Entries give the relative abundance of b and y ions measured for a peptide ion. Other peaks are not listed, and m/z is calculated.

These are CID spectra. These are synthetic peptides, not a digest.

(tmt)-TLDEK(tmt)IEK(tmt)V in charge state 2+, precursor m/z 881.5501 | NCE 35
331.218	60 [b1]
444.302	70 [b2]
475.344	280 [y2]
523.318	30 [b5++]
537.868	200 [y5++]
559.329	609 [b3]
579.860	20 [b6++]
602.389	939 [y6++]
604.387	150 [y3]
644.382	110 [b7++]
659.903	80 [y7++]
688.371	100 [b4]
716.445	140 [y8++]
717.471	140 [y4]
823.011	999 [b8++]
1045.629	150 [b5]
1074.729	190 [y5]
1158.714	140 [b6]
1203.771	559 [y6]
1287.756	300 [b7]
1318.798	120 [y7]
1431.882	90 [y8]

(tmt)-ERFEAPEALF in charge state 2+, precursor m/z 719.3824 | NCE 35
279.170	20 [y2]
359.213	20 [b1]
431.735	40 [b5++]
480.261	70 [b6++]
515.314	20 [b2]
544.782	589 [b7++]
576.303	40 [y5]
580.301	999 [b8++]
636.843	729 [b9++]
647.340	40 [y6]
662.382	20 [b3]
791.425	120 [b4]
862.462	120 [b5]
1079.552	20 [y9]
1088.557	90 [b7]
1159.594	170 [b8]
1272.679	20 [b9]

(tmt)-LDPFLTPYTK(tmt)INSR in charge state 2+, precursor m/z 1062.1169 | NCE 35
343.254	68 [b1]
376.194	27 [y3]
458.281	807 [b2]
489.278	27 [y4]
555.334	14 [b3]
604.353	41 [y8++]
654.877	27 [y9++]
702.402	55 [b4]
711.419	27 [y10++]
815.486	137 [b5]
817.982	14 [b10++]
833.480	848 [y12++]
846.536	27 [y5]
874.524	14 [b11++]
890.993	41 [y13++]
916.534	123 [b6]
931.545	27 [b12++]
947.584	41 [y6]
975.061	41 [b13++]
1013.587	164 [b7]
1207.700	342 [y8]
1308.747	205 [y9]
1421.831	68 [y10]
1568.900	14 [y11]
1665.953	999 [y12]
1748.040	14 [b11]
1780.979	68 [y13]
1949.115	27 [b13]

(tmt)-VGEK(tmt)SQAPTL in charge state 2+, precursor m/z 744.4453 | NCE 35
233.150	10 [y2]
329.239	60 [b1]
330.202	80 [y3]
386.260	20 [b2]
401.239	20 [y4]
480.300	50 [b5++]
487.298	20 [y7++]
515.303	100 [b3]
529.298	10 [y5]
544.329	659 [b6++]
580.330	999 [y9++]
616.330	10 [y6]
628.374	100 [b8++]
678.898	370 [b9++]
872.561	40 [b4]
959.593	20 [b5]
973.588	80 [y7]
1087.651	90 [b6]
1102.631	20 [y8]
1158.688	220 [b7]
1159.652	240 [y9]

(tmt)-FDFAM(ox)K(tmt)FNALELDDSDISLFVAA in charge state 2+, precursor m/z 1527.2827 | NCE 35
492.266	60 [b2]
639.334	30 [b3]
710.371	20 [b4]
720.429	20 [y7]
857.406	30 [b5]
894.973	40 [b11++]
1009.029	90 [b13++]
1037.515	10 [y10]
1066.542	230 [b14++]
1099.083	30 [y18++]
1152.542	10 [y11]
1167.572	250 [b16++]
1172.601	20 [y19++]
1208.119	30 [y20++]
1214.664	40 [b6]
1224.114	240 [b17++]
1265.626	30 [y12]
1267.630	190 [b18++]
1324.172	310 [b19++]
1361.733	70 [b7]
1394.669	30 [y13]
1397.706	719 [b20++]
1447.240	999 [b21++]
1475.776	30 [b8]
1482.759	739 [b22++]
1546.813	20 [b9]
1578.790	10 [y15]
1659.897	60 [b10]
1788.939	80 [b11]
1839.901	20 [y17]
1902.024	50 [b12]

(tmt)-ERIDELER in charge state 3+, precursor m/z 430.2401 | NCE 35
175.119	150 [y1]
258.161	100 [b2++]
304.162	40 [y2]
314.703	10 [b3++]
331.161	10 [y5++]
359.213	40 [b1]
372.216	999 [b4++]
417.246	110 [y3]
436.737	200 [b5++]
465.754	30 [y7++]
493.279	110 [b6++]
546.288	310 [y4]
557.801	390 [b7++]
661.315	60 [y5]
774.399	30 [y6]

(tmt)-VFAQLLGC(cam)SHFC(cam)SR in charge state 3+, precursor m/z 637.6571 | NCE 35
262.151	30 [y2]
285.129	10 [y4++]
329.239	40 [b1]
353.658	110 [y5++]
397.174	90 [y6++]
422.182	150 [y3]
476.307	100 [b2]
477.189	120 [y7++]
505.700	200 [y8++]
547.344	270 [b3]
562.242	310 [y9++]
569.250	999 [y4]
618.784	300 [y10++]
671.861	80 [b10++]
675.403	639 [b4]
682.814	10 [y11++]
706.309	250 [y5]
718.332	60 [y12++]
745.395	110 [b11++]
788.487	559 [b5]
791.866	60 [y13++]
793.341	240 [y6]
825.410	80 [b12++]
868.926	60 [b13++]
901.571	170 [b6]
953.372	140 [y7]
958.592	90 [b7]
1010.393	500 [y8]
1118.623	80 [b8]
1123.477	100 [y9]
1205.655	30 [b9]
1236.561	20 [y10]

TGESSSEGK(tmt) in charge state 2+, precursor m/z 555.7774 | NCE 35
159.076	10 [b2]
288.119	130 [b3]
325.190	10 [y4++]
375.151	120 [b4]
376.276	160 [y1]
412.222	30 [y6++]
433.297	999 [y2]
462.183	90 [b5]
476.743	70 [y7++]
505.254	30 [y8++]
549.215	40 [b6]
562.340	280 [y3]
649.372	440 [y4]
678.258	200 [b7]
735.279	40 [b8]
736.404	280 [y5]
823.436	290 [y6]